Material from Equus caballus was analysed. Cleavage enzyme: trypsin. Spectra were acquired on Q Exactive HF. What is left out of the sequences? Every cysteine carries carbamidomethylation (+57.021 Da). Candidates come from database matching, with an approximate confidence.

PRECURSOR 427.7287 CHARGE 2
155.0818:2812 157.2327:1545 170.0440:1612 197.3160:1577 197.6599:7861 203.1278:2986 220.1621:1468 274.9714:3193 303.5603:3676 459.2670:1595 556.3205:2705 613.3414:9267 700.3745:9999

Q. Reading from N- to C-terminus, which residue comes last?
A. R, arginine.

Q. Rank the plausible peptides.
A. GPSGPQGVR [99%]

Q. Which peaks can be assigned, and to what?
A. 700.3745 = y7, 613.3414 = y6, 155.0818 = b2, 556.3205 = y5, 459.2670 = y4